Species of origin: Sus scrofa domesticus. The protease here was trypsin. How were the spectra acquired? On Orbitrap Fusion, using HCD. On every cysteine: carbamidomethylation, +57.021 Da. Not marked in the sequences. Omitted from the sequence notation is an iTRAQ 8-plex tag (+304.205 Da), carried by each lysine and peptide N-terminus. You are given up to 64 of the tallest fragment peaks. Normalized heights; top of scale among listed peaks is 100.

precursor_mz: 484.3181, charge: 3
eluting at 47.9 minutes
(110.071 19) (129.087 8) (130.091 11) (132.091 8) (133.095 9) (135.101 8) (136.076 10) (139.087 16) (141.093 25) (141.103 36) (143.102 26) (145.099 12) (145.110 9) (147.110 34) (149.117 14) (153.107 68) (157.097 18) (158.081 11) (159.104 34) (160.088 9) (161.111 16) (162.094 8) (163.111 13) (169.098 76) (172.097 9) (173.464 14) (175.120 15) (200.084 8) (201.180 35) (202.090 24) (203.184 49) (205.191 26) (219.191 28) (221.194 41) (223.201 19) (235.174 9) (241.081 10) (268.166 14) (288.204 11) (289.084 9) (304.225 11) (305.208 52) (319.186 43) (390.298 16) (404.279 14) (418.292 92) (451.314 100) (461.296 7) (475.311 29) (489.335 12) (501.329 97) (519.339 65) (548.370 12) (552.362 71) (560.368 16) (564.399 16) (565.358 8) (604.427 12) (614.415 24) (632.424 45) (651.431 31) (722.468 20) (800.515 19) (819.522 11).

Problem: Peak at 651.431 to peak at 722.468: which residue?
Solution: A difference of 71.037 is observed; it matches alanine (A), residue mass 71.037.

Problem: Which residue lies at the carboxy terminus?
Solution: K, lysine.

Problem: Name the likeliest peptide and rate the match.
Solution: LTIPAVTK, confident

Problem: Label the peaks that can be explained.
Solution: 451.314 is y1, 501.329 is b2-H2O, 418.292 is b1, 552.362 is y2, 519.339 is b2, 305.208 is intact tag, 632.424 is b3, 651.431 is y3, 614.415 is b3-H2O, 722.468 is y4, 800.515 is b5, 390.298 is a1, 268.166 is int. PAV, 604.427 is a3, 819.522 is y5

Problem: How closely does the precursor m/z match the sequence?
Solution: Theory gives m/z 484.3200; the error is then -3.8 ppm.